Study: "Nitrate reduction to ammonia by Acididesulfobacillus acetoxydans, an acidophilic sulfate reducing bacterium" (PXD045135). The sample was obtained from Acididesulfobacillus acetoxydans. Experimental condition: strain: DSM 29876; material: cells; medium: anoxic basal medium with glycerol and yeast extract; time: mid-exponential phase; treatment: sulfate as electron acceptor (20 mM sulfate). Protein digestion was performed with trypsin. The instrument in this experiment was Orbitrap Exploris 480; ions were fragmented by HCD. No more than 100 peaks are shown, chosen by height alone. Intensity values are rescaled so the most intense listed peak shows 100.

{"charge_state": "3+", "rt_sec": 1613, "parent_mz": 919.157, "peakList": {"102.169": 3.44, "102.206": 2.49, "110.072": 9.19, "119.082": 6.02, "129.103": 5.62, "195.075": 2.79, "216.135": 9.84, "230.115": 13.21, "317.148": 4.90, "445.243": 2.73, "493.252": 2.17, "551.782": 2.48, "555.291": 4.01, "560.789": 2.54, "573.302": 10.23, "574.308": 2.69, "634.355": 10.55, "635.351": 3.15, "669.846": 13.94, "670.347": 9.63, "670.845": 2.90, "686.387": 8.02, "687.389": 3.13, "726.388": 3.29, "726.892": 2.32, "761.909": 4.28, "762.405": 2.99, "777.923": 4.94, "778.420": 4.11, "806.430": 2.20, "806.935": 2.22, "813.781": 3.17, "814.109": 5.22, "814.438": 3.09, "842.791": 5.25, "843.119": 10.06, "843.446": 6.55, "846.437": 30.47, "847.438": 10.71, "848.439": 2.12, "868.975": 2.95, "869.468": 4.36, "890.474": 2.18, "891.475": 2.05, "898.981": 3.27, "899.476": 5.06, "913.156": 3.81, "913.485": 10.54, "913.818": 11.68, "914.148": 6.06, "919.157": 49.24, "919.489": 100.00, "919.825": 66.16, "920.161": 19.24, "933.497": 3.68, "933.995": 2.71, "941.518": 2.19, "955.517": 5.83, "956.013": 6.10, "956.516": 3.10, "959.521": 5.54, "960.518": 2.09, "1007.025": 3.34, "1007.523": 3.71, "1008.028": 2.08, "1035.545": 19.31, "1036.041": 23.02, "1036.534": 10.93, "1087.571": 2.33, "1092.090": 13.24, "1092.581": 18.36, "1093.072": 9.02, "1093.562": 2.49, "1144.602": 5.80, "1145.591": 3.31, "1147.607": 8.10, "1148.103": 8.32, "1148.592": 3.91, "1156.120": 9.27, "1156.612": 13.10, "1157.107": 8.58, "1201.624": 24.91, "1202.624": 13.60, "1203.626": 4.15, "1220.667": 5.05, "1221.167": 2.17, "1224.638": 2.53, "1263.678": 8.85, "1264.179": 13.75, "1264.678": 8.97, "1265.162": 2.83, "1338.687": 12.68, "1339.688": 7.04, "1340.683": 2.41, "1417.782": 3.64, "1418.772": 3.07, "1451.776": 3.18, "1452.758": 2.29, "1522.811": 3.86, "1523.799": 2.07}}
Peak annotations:
m/z 634.355: y6
m/z 846.437: y8 +PD
m/z 959.521: y9 +I
m/z 1087.571: y10 +Q
m/z 1144.602: y11 +G
m/z 1201.624: y12 +G
m/z 1338.687: y13 +H
m/z 669.846: y13++
m/z 1451.776: y14 +L
m/z 726.388: y14++
m/z 1522.811: y15 +A
m/z 761.909: y15++
m/z 868.975: y17++ +TI
m/z 933.497: y18++ +E
m/z 1007.025: y19++ +F
m/z 1035.545: y20++ +G
m/z 1092.090: y21++ +L
m/z 1156.120: y22++ +Q
m/z 813.781: y23+++ +K
m/z 1263.678: y24++ +S
m/z 842.791: y24+++
m/z 230.115: b2 +TQ
m/z 317.148: b3 +S
m/z 445.243: b4 +K
m/z 573.302: b5 +Q
m/z 686.387: b6 +L
m/z 890.474: b8 +GF
m/z 560.789: b10++ +ET
m/z 1417.782: b13 +IAL
m/z 777.923: b14++ +H
m/z 806.430: b15++ +G
m/z 898.981: b17++ +GQ
m/z 955.517: b18++ +I
m/z 941.518: y9-H2O
m/z 1147.607: y22-NH3++
m/z 555.291: b5-H2O
m/z 551.782: b10-H2O++
m/z 913.156: prec-H2O+++
m/z 913.485: prec-NH3+++
m/z 919.157: prec+++
m/z 216.135: int(SK)
m/z 110.072: Imm-H
m/z 574.308: b5 iso1
m/z 670.347: y13++ iso1
m/z 670.845: y13++ iso2
m/z 687.389: b6 iso1
m/z 726.892: y14++ iso1
m/z 762.405: y15++ iso1
m/z 778.420: b14++ iso1
m/z 806.935: b15++ iso1
m/z 814.109: y23+++ iso1
m/z 814.438: y23+++ iso2
m/z 843.119: y24+++ iso1
m/z 843.446: y24+++ iso2
m/z 847.438: y8 iso1
m/z 848.439: y8 iso2
m/z 891.475: b8 iso1
m/z 899.476: b17++ iso1
m/z 913.818: prec-NH3+++ iso1
m/z 914.148: prec-NH3+++ iso2
m/z 919.489: prec+++ iso1
m/z 919.825: prec+++ iso2
m/z 920.161: prec+++ iso3
m/z 933.995: y18++ iso1
m/z 956.013: b18++ iso1
m/z 956.516: b18++ iso2
m/z 960.518: y9 iso1
m/z 1007.523: y19++ iso1
m/z 1008.028: y19++ iso2
m/z 1036.041: y20++ iso1
m/z 1036.534: y20++ iso2
m/z 1148.103: y22-NH3++ iso1
m/z 1156.612: y22++ iso1
m/z 1157.107: y22++ iso2
m/z 1202.624: y12 iso1
m/z 1203.626: y12 iso2
m/z 1264.179: y24++ iso1
m/z 1264.678: y24++ iso2
m/z 1339.688: y13 iso1
m/z 1340.683: y13 iso2
Assignment: TQSKQLGFETIALHGGQIPDSATLSR - 99%
Elemental formula: C119H195N35O40
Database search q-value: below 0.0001
Protein match: O-succinylhomoserine sulfhydrylase (DEACI_1036, A0A8S0VW37)
Neutral mass: 2754.449 Da